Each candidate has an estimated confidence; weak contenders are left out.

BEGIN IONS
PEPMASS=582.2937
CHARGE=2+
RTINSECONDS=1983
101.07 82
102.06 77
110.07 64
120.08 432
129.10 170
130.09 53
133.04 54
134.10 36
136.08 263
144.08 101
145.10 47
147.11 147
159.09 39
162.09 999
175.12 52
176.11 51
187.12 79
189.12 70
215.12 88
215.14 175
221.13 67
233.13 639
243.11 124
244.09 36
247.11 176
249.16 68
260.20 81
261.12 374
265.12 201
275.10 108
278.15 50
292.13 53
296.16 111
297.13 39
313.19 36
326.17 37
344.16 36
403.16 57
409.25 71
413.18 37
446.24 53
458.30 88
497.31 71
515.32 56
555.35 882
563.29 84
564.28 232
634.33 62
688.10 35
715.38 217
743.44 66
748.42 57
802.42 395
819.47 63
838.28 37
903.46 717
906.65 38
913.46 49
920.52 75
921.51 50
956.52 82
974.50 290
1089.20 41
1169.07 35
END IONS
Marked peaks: y1 at 147.11 | y2 at 260.20 | y4 at 458.30 | y5 at 555.35 | y6 at 715.38 | y7 at 802.42 | y8 at 903.46 | y9 at 974.50 | b2 at 261.12 | y1-18 at 129.10 | y1-17 at 130.09 | b2-18 at 243.11 | b3-18 at 344.16 | a1 at 162.09 | a2 at 233.13 | TI internal at 215.14 | PPT-18 internal at 278.15 | PPT internal at 296.16 | PPTI internal at 409.25 | imm(F) at 120.08 | imm(C(cam)) at 133.04
Plausible peptides:
1. (ac)-FATSC(cam)PPTIK (near certain, 99%)
Modified residues: acetylation on the N-terminus and carbamidomethylation on C5
Intensity explained: 66%
Cleavages seen: 8 of 9
Protein match: Thyroglobulin (TG, P01266)
Position in protein: 404-413
Protein's organism: Homo sapiens
Precursor neutral mass: 1162.573 Da

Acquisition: Material from Homo sapiens was analysed. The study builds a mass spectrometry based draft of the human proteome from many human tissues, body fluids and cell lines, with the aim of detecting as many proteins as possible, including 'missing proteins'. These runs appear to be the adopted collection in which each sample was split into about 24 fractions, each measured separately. Cleavage enzyme: trypsin. How were the ions fragmented? By HCD.